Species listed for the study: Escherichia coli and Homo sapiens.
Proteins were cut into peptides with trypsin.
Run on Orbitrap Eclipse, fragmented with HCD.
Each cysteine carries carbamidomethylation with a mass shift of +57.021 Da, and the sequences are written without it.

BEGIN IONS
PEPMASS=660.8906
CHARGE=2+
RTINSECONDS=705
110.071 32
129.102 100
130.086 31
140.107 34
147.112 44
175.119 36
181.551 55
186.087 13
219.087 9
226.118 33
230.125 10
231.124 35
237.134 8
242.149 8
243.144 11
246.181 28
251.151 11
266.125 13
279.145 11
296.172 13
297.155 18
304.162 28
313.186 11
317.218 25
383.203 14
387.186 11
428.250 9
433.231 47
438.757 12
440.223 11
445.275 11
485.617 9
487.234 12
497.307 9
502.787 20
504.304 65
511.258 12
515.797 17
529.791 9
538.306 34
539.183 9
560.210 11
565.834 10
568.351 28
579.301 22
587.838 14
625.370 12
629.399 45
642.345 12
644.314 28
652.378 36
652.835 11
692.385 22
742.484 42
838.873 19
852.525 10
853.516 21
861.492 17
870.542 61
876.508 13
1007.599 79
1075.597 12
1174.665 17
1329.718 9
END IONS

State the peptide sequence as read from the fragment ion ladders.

The 2+ precursor at m/z 660.8906 corresponds to a neutral mass of 1319.767 Da.

In the y series, reading runs from the C-terminus and begins at water plus a proton (19.018):
y1 147.112: +128.094 = K
y2 246.181: +99.069 = V
y3 317.218: +71.037 = A
y4 445.275: +128.057 = Q
y? 629.399: +184.124 = tentatively A + L/I, order unknown
y? 742.484: +113.085 = L/I
y? 870.542: +128.058 = Q
y? 1007.599: +137.057 = H
From the end of the y ladder to the whole peptide (MH+): 313.17 = an unresolved gap

b ladder from the N-terminus, baseline proton = 1.007:
b2 186.087: +185.080 = tentatively A + N, or G + Q, order unknown
b? 579.301: +393.214 = an unresolved gap
b? 692.385: +113.084 = L/I
b? 876.508: +184.123 = tentatively A + L/I, order unknown
b? 1075.597: +199.089 = tentatively A + Q, order unknown
b? 1174.665: +99.068 = V
The whole peptide (MH+ - H2O) lies 128.10 above the last b ion, matching K

Between the cleavages of b 186.087 and y 1007.599, by the precursor mass: 128.10 = K

So far the sequence reads [185.080 Da]KHQL[184.123 Da]QAVK, with masses in place of the unread parts. Any L could be I.

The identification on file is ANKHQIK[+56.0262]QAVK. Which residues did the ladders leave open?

185.080 = AN (calculated 185.080)
184.123 = K[+56.0262] (calculated 184.121)
Its calculated mass is 1319.767 Da, and the precursor gives 1319.767.

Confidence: 90%
Peaks accounted for: 110.071 is imm. H, 129.102 is y(1)-18, 130.086 is y(1)-17, 147.112 is y(1), 186.087 is b(2), 242.149 is internal-QI, 243.144 is internal-NK, 246.181 is y(2), 266.125 is internal-HQ, 296.172 is b(3)-18, 297.155 is b(3)-17, 313.186 is internal-K[+56.0262]Q, 317.218 is y(3), 428.250 is y(4)-17, 433.231 is b(4)-18, 438.757 is b(7)^2, 445.275 is y(4), 497.307 is internal-IK[+56.0262]QA, 502.787 is b(8)^2, 504.304 is y(8)^2, 529.791 is b(9)-17^2, 538.306 is b(9)^2, 568.351 is y(9)^2, 579.301 is b(5), 587.838 is b(10)^2, 625.370 is y(10)^2, 629.399 is y(5), 652.378 is precursor-17^2, 692.385 is b(6), 742.484 is y(6), 853.516 is y(7)-17, 870.542 is y(7), 876.508 is b(7), 1007.599 is y(8), 1075.597 is b(9), 1174.665 is b(10)